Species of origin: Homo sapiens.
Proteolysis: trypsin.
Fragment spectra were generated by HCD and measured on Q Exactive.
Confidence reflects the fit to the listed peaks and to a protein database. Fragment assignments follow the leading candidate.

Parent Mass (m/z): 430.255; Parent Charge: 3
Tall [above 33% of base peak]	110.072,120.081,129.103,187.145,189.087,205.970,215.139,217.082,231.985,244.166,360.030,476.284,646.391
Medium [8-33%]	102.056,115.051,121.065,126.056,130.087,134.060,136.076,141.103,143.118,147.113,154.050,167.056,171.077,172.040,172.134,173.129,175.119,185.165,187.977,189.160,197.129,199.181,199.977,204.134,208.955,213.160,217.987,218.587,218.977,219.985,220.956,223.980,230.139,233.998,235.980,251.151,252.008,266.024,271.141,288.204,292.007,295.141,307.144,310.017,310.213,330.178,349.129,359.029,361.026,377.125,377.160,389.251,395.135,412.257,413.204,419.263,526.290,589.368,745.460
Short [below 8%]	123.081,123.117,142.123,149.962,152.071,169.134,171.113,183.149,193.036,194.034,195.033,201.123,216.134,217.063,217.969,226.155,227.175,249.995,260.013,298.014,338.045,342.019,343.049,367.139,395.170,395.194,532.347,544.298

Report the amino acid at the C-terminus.
K = lysine.

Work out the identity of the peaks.
  147.113 y1+ +K
  389.251 y2+ +K[+114.0429]
  476.284 y3+ +S
  589.368 y4+ +I
  646.391 y5+ +G
  745.460 y6+ +V
  217.082 b2+ +SE
  544.298 b5+ +ITL
  129.103 y1-H2O+
  130.087 y1-NH3+
  413.204 b4-H2O+
  526.290 b5-H2O+
  189.087 a2+
  102.056 immonium E

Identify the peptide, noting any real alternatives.
SEITLVGISK[+114.0429]K - high, 99%

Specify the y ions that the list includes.
y1, y2, y3, y4, y5 and y6.

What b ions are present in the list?
b2 and b5.

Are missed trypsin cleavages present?
It has none.

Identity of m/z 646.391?
Identity of m/z 646.391: y5+ - the last 5 residues (GISKK), charge 1+.